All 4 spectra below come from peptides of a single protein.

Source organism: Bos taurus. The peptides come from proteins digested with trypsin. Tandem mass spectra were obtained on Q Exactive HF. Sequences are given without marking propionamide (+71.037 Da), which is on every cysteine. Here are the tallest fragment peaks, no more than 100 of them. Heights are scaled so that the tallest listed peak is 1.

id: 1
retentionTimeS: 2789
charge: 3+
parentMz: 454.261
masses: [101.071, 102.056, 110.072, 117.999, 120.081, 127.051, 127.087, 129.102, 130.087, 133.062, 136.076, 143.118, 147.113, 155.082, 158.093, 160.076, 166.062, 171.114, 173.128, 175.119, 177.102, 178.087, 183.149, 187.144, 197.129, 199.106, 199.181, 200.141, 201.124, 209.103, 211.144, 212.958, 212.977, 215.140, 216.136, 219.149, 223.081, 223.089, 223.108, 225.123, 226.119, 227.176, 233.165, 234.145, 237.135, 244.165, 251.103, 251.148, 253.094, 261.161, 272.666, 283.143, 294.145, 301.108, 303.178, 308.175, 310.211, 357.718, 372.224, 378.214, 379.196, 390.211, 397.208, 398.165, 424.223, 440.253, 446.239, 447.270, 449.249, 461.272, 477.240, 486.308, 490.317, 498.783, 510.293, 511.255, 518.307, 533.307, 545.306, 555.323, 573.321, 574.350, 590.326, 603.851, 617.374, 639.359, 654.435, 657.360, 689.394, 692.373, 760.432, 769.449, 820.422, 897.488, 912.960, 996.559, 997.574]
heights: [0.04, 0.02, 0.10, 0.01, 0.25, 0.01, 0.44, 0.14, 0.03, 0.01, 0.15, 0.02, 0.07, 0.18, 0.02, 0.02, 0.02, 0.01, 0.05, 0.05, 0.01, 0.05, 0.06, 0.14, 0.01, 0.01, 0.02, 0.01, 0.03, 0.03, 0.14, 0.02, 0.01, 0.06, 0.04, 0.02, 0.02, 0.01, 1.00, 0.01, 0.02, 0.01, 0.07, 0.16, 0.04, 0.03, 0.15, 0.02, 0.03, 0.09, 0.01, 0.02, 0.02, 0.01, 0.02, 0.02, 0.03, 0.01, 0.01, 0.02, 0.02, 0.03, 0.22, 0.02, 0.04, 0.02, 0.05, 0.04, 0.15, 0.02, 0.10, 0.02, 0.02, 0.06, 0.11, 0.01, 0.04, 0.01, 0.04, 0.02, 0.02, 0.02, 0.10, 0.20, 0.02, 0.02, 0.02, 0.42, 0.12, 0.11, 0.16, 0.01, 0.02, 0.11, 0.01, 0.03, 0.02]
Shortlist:
1) GPPLVHAVLSSGAR (firm, 99%)
Explained peaks: y1 +R 175.119; y3 +GA 303.178; y4 +S 390.211; y5 +S 477.240; y6 +L 590.326; y7 +V 689.394; y8 +A 760.432; y9 +H 897.488; y9++ 449.249; y10 +V 996.559; y10++ 498.783; y11++ +L 555.323; y12++ +P 603.851; b2 +GP 155.082; y1-NH3 158.093; a2 127.087; internal PLV 310.211; internal PLVH 447.270; internal PLVHA 518.307; internal PLVHAV 617.374; imm H 110.072
Probable second peptide in the scan: SYFLYSK [z=2] - y1 147.113; y2 234.145; b2 251.103; y3 397.208; y4 510.293; b4 511.255; y5 657.360; y6 820.422

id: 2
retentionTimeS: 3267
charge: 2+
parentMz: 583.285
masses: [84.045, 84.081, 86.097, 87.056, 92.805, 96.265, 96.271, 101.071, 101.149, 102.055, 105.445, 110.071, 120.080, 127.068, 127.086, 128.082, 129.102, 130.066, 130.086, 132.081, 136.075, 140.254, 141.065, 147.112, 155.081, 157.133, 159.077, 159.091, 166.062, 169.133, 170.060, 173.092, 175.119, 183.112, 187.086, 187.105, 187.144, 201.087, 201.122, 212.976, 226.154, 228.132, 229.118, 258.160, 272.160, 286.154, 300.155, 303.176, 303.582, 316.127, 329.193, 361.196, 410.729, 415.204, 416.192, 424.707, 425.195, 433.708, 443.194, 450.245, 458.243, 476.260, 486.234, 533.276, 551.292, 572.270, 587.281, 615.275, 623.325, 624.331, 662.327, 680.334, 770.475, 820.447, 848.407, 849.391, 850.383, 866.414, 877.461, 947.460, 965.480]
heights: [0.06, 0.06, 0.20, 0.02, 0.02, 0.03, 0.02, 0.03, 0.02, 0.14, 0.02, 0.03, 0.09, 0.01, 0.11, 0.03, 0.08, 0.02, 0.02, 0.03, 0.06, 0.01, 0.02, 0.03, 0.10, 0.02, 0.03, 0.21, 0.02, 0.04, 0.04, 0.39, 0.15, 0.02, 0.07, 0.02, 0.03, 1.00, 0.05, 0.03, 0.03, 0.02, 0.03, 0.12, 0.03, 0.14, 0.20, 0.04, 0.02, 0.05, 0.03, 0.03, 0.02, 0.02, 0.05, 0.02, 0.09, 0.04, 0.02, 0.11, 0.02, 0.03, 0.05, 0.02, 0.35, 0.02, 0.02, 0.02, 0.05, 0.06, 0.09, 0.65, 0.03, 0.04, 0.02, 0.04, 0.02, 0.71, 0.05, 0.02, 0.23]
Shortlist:
1) AEVWETFQR (firm, 99%)
Explained peaks: y1 +R 175.119; y2 +Q 303.176; y3 +F 450.245; y4 +T 551.292; y5 +E 680.334; y6 +W 866.414; y6++ 433.708; y7 +V 965.480; b2 +AE 201.087; b3 +V 300.155; b4 +W 486.234; b5 +E 615.275; y2-NH3 286.154; y4-H2O 533.276; y5-H2O 662.327; y6-H2O 848.407; y6-NH3 849.391; y6-H2O++ 424.707; y6-NH3++ 425.195; a2 173.092; a3 272.160; a5 587.281; internal EV-CO 201.122; internal EV 229.118; internal WE 316.127; imm E-H2O 84.045; imm Q 101.071; imm E 102.055; imm F 120.080; imm W 159.091

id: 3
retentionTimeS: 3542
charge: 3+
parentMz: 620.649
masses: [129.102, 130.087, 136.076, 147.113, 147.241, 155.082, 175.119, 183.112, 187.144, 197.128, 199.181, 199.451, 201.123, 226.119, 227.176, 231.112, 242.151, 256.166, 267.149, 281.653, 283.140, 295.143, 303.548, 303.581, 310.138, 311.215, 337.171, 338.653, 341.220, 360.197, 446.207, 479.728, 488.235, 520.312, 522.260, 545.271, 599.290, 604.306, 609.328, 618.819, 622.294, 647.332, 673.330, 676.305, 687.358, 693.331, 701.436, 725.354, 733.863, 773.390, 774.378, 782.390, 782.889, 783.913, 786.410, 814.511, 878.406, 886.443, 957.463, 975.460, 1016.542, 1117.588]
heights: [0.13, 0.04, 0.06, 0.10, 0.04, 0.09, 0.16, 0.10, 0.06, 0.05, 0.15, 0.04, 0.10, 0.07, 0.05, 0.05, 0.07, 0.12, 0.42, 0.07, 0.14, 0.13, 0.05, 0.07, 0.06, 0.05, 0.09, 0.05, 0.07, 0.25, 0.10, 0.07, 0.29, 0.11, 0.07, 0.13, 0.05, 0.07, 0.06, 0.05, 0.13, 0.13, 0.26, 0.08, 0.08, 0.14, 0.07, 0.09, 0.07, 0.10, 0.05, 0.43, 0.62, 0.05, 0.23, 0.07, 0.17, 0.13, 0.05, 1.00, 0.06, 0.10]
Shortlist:
1) VGM(+15.99)AAVQLVPGQAFDGQR (good, 90%)
Explained peaks: y1 +R 175.119; y3 +GQ 360.197; y5 +FD 622.294; y6 +A 693.331; y8 +GQ 878.406; y9 +P 975.460; y9++ 488.235; b5 446.207; b6 +V 545.271; b7 +Q 673.330; b8 +L 786.410; y6-NH3 676.305; y6-NH3++ 338.653; y9-H2O 957.463; y9-NH3++ 479.728; b7-CH4SO 609.328; a2 129.102; internal PG 155.082; internal VP 197.128; internal QL 242.151; internal PGQ 283.140; internal VQL 341.220

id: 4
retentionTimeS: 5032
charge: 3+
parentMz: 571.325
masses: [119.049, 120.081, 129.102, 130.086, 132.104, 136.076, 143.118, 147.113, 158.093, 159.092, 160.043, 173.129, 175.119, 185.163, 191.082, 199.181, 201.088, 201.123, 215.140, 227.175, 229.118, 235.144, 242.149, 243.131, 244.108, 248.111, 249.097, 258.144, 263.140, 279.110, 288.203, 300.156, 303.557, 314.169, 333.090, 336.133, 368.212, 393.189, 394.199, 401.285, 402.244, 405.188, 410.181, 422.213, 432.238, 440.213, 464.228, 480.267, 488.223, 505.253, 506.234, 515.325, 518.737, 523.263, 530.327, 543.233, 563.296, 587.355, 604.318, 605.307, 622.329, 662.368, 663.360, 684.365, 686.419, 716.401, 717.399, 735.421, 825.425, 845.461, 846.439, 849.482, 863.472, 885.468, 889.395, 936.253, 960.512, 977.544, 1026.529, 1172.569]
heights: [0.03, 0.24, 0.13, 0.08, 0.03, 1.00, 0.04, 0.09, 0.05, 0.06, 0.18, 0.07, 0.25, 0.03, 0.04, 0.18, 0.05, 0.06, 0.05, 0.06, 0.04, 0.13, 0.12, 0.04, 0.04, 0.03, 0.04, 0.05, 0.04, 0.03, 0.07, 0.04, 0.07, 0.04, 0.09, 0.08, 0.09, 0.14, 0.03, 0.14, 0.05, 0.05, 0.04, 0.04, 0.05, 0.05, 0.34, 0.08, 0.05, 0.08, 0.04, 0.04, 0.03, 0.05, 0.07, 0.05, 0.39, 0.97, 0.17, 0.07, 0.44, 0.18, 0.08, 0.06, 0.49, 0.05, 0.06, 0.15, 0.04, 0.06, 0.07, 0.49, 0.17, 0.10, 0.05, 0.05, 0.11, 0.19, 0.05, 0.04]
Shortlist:
1) QHGVTVIQYVGEILR (good, 90%)
Explained peaks: y1 +R 175.119; y2 +L 288.203; y3 +I 401.285; y4 +E 530.327; y5 +G 587.355; y6 +V 686.419; y7 +Y 849.482; y8 +Q 977.544; b4 422.213; b5 +T 523.263; b6 +V 622.329; b7 +I 735.421; b7++ 368.212; b8 +Q 863.472; b8++ 432.238; b9 +Y 1026.529; b10++ +V 563.296; y1-NH3 158.093; y8-NH3 960.512; y8-H2O++ 480.267; b2-H2O 248.111; b2-NH3 249.097; b4-NH3 405.188; b5-H2O 505.253; b5-NH3 506.234; b6-H2O 604.318; b6-NH3 605.307; b7-H2O 717.399; b8-H2O 845.461; b8-NH3 846.439; internal VT-CO 173.129; internal IL-CO 199.181; internal VT 201.123; internal EI-CO 215.140; internal IL 227.175; internal YV-CO 235.144; internal IQ 242.149; internal EI 243.131; internal GVT 258.144; internal YV 263.140; internal GEI 300.156; imm Y 136.076

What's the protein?
long-chain-fatty-acid--CoA ligase (SLC27A5, A6QM10).

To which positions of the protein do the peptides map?
GPPLVHAVLSSGAR (210-223), QHGVTVIQYVGEILR (373-387), AEVWETFQR (413-421), VGMAAVQLVPGQAFDGQR (594-611).

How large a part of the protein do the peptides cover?
Coverage = 56/690 residues = 8%.